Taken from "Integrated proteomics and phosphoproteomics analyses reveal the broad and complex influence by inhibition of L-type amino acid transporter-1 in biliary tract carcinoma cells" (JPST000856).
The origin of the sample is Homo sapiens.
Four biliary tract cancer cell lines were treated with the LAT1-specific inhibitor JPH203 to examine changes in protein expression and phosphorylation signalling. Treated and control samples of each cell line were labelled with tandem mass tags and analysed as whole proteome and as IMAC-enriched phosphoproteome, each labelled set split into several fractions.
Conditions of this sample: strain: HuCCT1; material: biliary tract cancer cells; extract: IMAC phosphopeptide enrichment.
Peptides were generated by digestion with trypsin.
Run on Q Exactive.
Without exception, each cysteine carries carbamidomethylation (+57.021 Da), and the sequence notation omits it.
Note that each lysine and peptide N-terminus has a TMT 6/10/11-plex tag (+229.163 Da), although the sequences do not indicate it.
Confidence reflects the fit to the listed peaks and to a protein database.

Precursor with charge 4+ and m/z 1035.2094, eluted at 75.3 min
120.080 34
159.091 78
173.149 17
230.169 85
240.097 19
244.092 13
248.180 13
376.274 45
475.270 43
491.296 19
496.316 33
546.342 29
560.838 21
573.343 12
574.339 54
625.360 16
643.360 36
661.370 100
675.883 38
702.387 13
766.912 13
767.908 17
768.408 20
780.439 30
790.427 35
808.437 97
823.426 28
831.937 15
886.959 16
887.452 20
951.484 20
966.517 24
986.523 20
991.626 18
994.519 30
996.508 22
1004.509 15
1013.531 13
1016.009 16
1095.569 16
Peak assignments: 376.274 (y1+ +K); 991.626 (y5+); 496.316 (y5++); 560.838 (y6++ +E); 625.360 (y7++ +E); 675.883 (y8++ +T); 475.270 (b3+ +STG); 574.339 (b4+ +V); 661.370 (b5+ +S); 808.437 (b6+ +F); 994.519 (b7+ +W); 1095.569 (b8+ +T); 767.908 (y10-H3PO4++); 831.937 (y11-H3PO4++); 643.360 (b5-H2O+); 790.427 (b6-H2O+); 546.342 (a4+); 780.439 (a6+); 966.517 (a7+); 244.092 (internal QD); 120.080 (imm(F)); 159.091 (imm(W)); 230.169 (whole tag); 768.408 (y10-H3PO4++ M+1)
Best hit: STGVSFWTQDS(ph)DENEQEQQS(ph)DTEEGSNKK
Certainty: more likely than not, 75%
Could also be: STGVSFWT(ph)QDSDENEQEQQS(ph)DTEEGSNKK - less likely, 5%
Too few site-determining ions to place the modification firmly.
Protein match: Protein phosphatase 1 regulatory subunit 12A (PPP1R12A, O14974)
Position in protein: 852-880
Protein's organism: Homo sapiens